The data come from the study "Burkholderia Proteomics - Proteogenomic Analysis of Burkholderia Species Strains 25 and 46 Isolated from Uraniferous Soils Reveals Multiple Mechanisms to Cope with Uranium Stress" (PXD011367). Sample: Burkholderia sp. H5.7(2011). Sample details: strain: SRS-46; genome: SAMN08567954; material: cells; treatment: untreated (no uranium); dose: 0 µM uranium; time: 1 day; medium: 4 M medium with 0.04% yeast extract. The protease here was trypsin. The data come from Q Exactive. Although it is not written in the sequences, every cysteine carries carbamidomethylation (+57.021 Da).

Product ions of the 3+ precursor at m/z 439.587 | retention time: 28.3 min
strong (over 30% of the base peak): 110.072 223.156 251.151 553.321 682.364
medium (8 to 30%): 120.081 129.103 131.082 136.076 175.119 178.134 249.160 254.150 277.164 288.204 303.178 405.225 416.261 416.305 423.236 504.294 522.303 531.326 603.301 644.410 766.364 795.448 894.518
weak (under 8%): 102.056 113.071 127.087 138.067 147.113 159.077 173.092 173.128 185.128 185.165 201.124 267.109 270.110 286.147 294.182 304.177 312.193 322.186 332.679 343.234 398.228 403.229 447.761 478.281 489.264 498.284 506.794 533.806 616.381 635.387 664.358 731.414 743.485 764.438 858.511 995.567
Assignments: 175.12 y1+, 303.18 y2+, 416.26 y3+, 553.32 y4+, 277.16 y4++, 682.36 y5+, 795.45 y6+, 398.23 y6++, 894.52 y7+, 447.76 y7++, 995.57 y8+, 498.28 y8++, 533.81 y9++, 251.15 b2+, 322.19 b3+, 423.24 b4+, 522.30 b5+, 635.39 b6+, 764.44 b7+, 664.36 y5-H2O+, 332.68 y5-H2O++, 304.18 b3-H2O+, 405.23 b4-H2O+, 504.29 b5-H2O+, 223.16 a2+, 173.09 internal-AT, 173.13 internal-TV-CO, 185.13 internal-IA, 201.12 internal-TV, 267.11 internal-EH, 102.06 immonium E, 110.07 immonium H
Match: HIATVIEHIQR (99%)
Modified residues: none; Formula: C58H97N19O16; Explained intensity: 65%; Measured neutral mass: 1315.739 Da